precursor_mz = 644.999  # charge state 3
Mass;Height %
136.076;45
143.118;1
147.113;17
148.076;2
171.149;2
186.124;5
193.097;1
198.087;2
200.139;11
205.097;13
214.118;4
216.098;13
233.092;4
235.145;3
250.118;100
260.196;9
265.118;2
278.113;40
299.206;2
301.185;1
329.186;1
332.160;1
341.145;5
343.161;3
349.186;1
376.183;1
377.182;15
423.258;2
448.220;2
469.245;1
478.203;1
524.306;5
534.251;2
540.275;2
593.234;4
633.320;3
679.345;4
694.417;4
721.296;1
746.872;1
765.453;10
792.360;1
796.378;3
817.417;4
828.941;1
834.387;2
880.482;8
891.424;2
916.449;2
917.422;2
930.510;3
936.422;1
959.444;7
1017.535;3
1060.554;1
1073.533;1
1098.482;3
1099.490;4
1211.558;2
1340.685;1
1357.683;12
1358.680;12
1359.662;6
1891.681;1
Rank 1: [+57.0215]-GYVAKPGGEHDAGLTYIK (0.75)
Precursor neutral mass: 1931.975 Da
Annotated peaks: 136.076 imm Y, 147.113 y_1, 200.139 int(AK), 250.118 a_2, 260.196 y_2, 265.118 int(TY), 278.113 b_2, 299.206 int(VAK), 341.145 int(PGGE), 349.186 a_3, 377.182 b_3, 423.258 y_3, 448.220 b_4, 478.203 int(PGGEH), 524.306 y_4, 593.234 int(PGGEHD), 679.345 y_13^2+, 694.417 y_6, 746.872 b_15-18^2+, 765.453 y_7, 880.482 y_8, 916.449 b_9, 1017.535 y_9, 1357.683 y_13, 1358.680 y_13 iso1

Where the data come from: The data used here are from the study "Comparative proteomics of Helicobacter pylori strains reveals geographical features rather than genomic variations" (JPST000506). Experimental condition: organism: Helicobacter pylori. The digesting enzyme was trypsin.